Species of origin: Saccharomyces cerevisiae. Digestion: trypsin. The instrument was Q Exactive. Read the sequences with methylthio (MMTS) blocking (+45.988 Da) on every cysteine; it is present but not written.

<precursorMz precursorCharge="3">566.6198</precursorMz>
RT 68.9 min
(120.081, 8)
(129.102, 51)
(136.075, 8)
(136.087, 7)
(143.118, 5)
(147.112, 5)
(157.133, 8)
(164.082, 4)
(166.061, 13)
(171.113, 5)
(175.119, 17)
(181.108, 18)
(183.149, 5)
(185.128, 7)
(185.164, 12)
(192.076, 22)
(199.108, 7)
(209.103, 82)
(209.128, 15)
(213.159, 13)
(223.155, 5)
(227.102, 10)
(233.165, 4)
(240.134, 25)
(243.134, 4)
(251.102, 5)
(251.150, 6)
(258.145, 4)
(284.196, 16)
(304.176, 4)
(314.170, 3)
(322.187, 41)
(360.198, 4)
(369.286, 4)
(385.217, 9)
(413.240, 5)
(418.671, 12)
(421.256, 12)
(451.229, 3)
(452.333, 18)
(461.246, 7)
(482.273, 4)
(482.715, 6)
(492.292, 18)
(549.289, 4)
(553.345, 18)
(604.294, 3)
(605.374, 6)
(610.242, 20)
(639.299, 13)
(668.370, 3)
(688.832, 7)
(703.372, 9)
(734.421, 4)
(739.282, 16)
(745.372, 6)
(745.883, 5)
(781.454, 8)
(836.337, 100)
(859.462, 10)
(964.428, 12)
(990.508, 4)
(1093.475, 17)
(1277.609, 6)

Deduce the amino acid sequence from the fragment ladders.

The precursor sits at m/z 566.6198 with charge 3+, so the neutral mass is 1696.838 Da.

y-ion ladder, read starting at the C-terminus, from H2O plus a proton (19.018):
y1 175.119: +156.101 = R
y3 360.198: +185.079 = tentatively A + N, or G + Q, order unknown
y4 461.246: +101.048 = T
y5 610.242: +148.996 = C(+45.99)
y6 739.282: +129.040 = E
y7 836.337: +97.055 = P
y8 964.428: +128.091 = K
y9 1093.475: +129.047 = E
y11 1277.609: +184.134 = tentatively A + L/I, order unknown
Subtract the last y ion from the whole peptide (MH+): 420.24 = a stretch of undetermined residues

b ladder (N-terminus first), start = proton (1.007):
b2 209.103: +208.096 = tentatively A + H, order unknown
b3 322.187: +113.084 = L/I
b4 421.256: +99.069 = V
b5 492.292: +71.036 = A
b6 605.374: +113.082 = L/I
b7 734.421: +129.047 = E

Sequence with mass gaps: <208.096>LVALEKPECT<185.079>R. Any L could be I.

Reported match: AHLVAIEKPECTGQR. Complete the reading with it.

208.096: AH, 208.096 by calculation
185.079: GQ, 185.080 by calculation
The peptide's calculated mass is 1696.839 Da.

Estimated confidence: near certain
Peak identities: [(836.337, "y7"), (209.103, "b2"), (322.187, "b3"), (240.134, "int. EK-H2O"), (610.242, "y5"), (492.292, "b5"), (181.108, "a2"), (175.119, "y1"), (1093.475, "y9"), (284.196, "int. LVA"), (739.282, "y6"), (213.159, "int. LV"), (639.299, "y11++"), (185.164, "int. LV-CO"), (964.428, "y8"), (421.256, "b4"), (418.671, "y7++"), (227.102, "int. PE"), (157.133, "int. AI-CO"), (461.246, "y4"), (185.128, "int. AI"), (688.832, "y12++"), (199.108, "int. PE-CO"), (605.374, "b6"), (745.372, "y13++"), (1277.609, "y11"), (251.150, "int. HL"), (482.715, "y8++"), (143.118, "int. VA-CO"), (171.113, "int. VA"), (223.155, "int. HL-CO"), (413.240, "int. VAIE"), (258.145, "int. EK"), (734.421, "b7"), (243.134, "int. IE"), (360.198, "y3"), (304.176, "b3-H2O"), (314.170, "int. AIE")]